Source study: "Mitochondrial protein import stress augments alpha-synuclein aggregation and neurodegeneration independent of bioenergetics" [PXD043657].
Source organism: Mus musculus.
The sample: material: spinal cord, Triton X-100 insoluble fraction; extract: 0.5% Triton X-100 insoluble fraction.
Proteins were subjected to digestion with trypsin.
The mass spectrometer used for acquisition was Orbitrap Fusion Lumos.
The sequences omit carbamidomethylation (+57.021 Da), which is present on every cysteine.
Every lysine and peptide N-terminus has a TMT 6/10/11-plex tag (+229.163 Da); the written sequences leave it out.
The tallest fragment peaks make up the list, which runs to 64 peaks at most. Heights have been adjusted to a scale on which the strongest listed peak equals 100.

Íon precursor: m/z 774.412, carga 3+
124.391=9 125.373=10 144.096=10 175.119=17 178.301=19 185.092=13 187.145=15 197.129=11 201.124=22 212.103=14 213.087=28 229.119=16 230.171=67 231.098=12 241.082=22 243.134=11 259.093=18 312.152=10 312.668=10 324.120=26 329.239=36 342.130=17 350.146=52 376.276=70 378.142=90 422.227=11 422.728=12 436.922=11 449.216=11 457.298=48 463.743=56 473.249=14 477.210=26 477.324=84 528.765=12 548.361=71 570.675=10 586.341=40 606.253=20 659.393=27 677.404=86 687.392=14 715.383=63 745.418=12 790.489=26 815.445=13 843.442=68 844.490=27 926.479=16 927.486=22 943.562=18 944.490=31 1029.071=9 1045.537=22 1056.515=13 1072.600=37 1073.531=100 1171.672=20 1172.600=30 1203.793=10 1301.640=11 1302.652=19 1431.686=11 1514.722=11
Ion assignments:
- y1 +K, 376.276
- y2 +T, 477.324
- y3 +A, 548.361
- y4 +E, 677.404
- y5 +I, 790.489
- b1 +V, 329.239
- b2 +Q, 457.298
- b3 +E, 586.341
- b4 +E, 715.383
- b5 +Q, 843.442
- b6 +T, 944.490
- b7 +E, 1073.531
- b8 +V, 1172.600
- b9 +E, 1301.640
- y4-18, 659.393
- b6-18, 926.479
- b7-17, 1056.515
- a4, 687.392
- a5, 815.445
- a7, 1045.537
- int EV-28, 201.124
- int TE-18, 213.087
- int EV, 229.119
- int TE, 231.098
- int EE-18, 241.082
- int IE, 243.134
- int EE, 259.093
- intact tag, 230.171
Plausible peptides:
- VQEEQTEVEETIEATK, probability 99%
Elemental formula: C93[13C]8H167N21[15N]2O38; Monoisotopic mass: 2320.2051 Da; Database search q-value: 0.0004; Source protein: Neurofilament light polypeptide (Nefl, P08551); Location: 448-463; Protein's organism: Mus musculus; Neutral mass: 2320.214 Da; Peptide ends: one end was not made by the enzyme; Order not shown by the fragments: E10-T11